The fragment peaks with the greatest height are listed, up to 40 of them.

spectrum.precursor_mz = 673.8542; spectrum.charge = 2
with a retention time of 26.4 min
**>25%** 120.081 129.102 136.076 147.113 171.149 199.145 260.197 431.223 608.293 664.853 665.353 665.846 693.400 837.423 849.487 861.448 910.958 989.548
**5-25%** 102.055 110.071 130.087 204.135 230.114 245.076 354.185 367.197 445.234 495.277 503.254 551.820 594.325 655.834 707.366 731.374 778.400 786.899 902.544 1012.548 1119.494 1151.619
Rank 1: EDIKEQAAAMLK, 90%
Matched intensity: 36%
Bonds covered: 5 of 11
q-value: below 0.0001
Protein: Glucose-methanol-choline oxidoreductase (Celly_1667, F0RAT5)
Protein positions: 472-483
Measured neutral mass: 1345.694 Da
Residues whose order the peaks leave open: E1-D2, E5-M10
Explained peaks:
- 102.055: a1+
- 129.102: y1-H2O+
- 130.087: y1-NH3+
- 147.113: y1+
- 245.076: b2+
- 260.197: y2+
- 431.223: y8++
- 495.277: y9++
- 551.820: y10++
- 664.853: prec-H2O++
- 665.353: prec-H2O++ 13C
- 861.448: y8+
- 989.548: y9+
Another precursor seems to contribute: AHVHYVATEYGVVNLYGK, 3+, precursor 674.02. Ions: y2+ 204.135, y3+ 367.197, b4+ 445.234, y5+ 594.325, b5+ 608.293, b6+ 707.366, b7+ 778.400, y8+ 849.487, y9+ 1012.548

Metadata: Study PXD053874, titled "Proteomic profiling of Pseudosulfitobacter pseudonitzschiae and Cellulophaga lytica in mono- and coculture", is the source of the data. Organisms in this study: Cellulophaga lytica and Pseudosulfitobacter pseudonitzschiae. Recorded for this sample: material: cells from agar colonies; medium: RMAR agar (1.2% agar). The peptides result from digestion with trypsin. Mass spectrometer: Orbitrap Exploris 480. Fragmentation method: HCD.